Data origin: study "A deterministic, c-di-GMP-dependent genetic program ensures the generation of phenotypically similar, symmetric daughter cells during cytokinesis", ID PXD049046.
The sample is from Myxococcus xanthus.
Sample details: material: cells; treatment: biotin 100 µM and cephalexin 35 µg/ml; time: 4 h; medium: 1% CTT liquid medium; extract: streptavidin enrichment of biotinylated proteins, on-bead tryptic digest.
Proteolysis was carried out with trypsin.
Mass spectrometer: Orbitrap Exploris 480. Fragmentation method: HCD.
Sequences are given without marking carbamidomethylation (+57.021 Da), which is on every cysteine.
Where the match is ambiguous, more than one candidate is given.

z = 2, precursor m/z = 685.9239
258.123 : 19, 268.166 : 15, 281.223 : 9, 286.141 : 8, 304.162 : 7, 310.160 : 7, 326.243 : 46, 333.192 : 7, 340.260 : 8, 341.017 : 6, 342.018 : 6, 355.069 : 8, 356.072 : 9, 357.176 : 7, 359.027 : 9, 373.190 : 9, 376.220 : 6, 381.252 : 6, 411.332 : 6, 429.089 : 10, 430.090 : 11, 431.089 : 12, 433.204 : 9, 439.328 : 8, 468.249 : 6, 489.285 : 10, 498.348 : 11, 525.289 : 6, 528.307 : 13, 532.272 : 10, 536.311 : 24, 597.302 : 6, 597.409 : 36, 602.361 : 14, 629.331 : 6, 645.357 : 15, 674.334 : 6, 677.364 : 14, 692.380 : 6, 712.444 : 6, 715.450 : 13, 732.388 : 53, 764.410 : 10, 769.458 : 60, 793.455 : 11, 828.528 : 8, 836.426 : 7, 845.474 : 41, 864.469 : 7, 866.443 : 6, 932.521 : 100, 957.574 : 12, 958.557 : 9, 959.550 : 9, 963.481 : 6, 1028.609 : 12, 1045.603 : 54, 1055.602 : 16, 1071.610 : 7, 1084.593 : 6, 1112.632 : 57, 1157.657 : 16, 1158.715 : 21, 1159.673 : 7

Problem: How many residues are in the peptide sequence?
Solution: Its length is 12 residues.

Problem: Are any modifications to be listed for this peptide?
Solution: No modifications to list.

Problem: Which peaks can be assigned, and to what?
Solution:
597.409	y5
712.444	y6 +D
769.458	y7 +G
932.521	y8 +Y
1045.603	y9 +L
326.243	b3 +VLI
439.328	b4 +L
411.332	a4
340.260	int. LIL

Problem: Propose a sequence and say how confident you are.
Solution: VLILYGDVPLLR, probability 0.99
Probably co-isolated: AWGPILSLVEER, charge 2, m/z 685.38; its peaks: b2 258.123, y2 304.162, y3 433.204, y4 532.272, y5 645.357, y6 732.388, y7 845.474, y8 958.557, y10 1112.632